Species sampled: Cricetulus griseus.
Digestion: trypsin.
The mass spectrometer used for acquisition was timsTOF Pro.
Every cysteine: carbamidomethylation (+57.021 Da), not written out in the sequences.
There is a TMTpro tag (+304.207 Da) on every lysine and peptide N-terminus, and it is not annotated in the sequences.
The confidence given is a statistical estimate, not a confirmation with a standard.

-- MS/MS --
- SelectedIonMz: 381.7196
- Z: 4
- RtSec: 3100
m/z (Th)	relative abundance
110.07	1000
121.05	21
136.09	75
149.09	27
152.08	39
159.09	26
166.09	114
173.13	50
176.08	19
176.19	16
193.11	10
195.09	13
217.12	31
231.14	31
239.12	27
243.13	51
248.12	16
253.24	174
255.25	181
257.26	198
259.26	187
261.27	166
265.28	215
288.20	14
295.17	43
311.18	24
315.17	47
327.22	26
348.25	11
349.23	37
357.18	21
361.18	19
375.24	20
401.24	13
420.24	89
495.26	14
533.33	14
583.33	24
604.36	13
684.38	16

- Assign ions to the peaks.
  imm H: 110.07
y2: 288.20
y3: 375.24
b1: 420.24
y4-17: 495.26
b2: 533.33
y5: 583.33
b3: 604.36
y6: 684.38

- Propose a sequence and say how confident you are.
  DLAVHTAHSLR
Assignment confidence: high

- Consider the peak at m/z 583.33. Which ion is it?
  At m/z 583.33: y5, corresponding to the last 5 residues (AHSLR), charge 1+.

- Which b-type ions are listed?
  b1, b2 and b3.